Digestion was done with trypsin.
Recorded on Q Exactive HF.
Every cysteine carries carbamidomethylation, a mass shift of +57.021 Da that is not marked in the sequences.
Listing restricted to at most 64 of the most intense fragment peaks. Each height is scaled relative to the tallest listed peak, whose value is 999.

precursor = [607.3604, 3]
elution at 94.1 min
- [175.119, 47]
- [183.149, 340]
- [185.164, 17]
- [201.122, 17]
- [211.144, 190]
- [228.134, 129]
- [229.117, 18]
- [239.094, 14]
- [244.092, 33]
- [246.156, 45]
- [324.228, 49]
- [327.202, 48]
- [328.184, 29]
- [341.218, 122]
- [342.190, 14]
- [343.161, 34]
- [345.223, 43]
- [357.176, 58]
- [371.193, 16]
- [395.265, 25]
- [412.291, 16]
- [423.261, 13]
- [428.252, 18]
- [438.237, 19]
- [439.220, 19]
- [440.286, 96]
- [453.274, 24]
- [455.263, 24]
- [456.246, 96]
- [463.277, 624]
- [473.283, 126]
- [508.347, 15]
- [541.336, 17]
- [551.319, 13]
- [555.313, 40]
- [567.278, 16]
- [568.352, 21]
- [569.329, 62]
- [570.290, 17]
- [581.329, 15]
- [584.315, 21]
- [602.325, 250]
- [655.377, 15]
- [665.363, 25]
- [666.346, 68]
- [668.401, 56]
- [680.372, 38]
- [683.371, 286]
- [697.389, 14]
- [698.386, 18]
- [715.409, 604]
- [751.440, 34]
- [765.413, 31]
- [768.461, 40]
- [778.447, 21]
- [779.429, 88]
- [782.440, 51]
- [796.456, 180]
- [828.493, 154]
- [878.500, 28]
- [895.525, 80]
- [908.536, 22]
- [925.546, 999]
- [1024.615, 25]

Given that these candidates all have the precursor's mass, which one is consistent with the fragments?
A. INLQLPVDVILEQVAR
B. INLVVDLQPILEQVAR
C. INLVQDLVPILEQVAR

Answer C: INLVQDLVPILEQVAR. Tally of matched b and y ions: 9 for A, 13 for B and 16 for C.

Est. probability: 0.99
What each peak is: {"175.119": "y1", "246.156": "y2", "345.223": "y3", "473.283": "y4", "602.325": "y5", "715.409": "y6", "828.493": "y7", "925.546": "y8", "463.277": "y8^2", "1024.615": "y9", "228.134": "b2", "341.218": "b3", "440.286": "b4", "683.371": "b6", "796.456": "b7", "895.525": "b8", "584.315": "y5-H2O", "698.386": "y6-NH3", "423.261": "b4-NH3", "551.319": "b5-NH3", "665.363": "b6-H2O", "666.346": "b6-NH3", "778.447": "b7-H2O", "779.429": "b7-NH3", "878.500": "b8-NH3", "412.291": "a4", "655.377": "a6", "768.461": "a7", "183.149": "int. PI-CO", "201.122": "int. DL-CO", "211.144": "int. PI", "229.117": "int. DL", "244.092": "int. QD", "324.228": "int. PIL", "327.202": "int. NLV", "328.184": "int. DLV", "343.161": "int. VQD", "357.176": "int. QDL", "371.193": "int. LEQ", "453.274": "int. PILE", "455.263": "int. NLVQ", "456.246": "int. LVQD", "581.329": "int. PILEQ"}